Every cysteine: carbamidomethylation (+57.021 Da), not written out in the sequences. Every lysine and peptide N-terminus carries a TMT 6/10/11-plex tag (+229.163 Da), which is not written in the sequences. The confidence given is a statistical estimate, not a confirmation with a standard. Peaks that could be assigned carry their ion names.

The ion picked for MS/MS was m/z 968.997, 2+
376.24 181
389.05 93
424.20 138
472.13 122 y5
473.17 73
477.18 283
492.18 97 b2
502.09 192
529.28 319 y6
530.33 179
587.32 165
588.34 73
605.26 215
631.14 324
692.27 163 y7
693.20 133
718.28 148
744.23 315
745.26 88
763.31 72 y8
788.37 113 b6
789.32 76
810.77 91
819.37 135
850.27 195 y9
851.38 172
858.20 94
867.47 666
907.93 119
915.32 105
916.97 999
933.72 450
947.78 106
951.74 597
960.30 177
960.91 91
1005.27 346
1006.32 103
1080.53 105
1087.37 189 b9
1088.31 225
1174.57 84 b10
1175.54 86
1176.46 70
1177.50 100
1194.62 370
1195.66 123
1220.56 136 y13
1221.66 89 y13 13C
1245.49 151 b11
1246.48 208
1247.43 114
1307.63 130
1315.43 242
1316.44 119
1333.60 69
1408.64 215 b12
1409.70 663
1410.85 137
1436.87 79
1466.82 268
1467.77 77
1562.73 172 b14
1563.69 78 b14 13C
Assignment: DFPGAAGEISAYGPGLVS (prob. 90%)
PTMs: only the fixed ones
Formula: C85[13C]4H134N19[15N]O28
Matched intensity: 18%
Source protein: Band 4.1-like protein 2 (EPB41L2, O43491)
Peptide ends: one end was not made by the enzyme
Order not shown by the fragments: D1-F2, P3-A5, G7-I9, G15-S18

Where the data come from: Species of origin: Homo sapiens. The sample: material: cells (streptavidin-enriched proximity-labeled proteins); genotype: doxycycline-inducible AT1R-APEX overexpression; extract: biotin-streptavidin enrichment; method: TMT multiplexed labeling, Orbitrap. The proteins underwent trypsin digestion. Fragment ions were generated by CID. Fragment masses are of low resolution, good to about 0.5 m/z.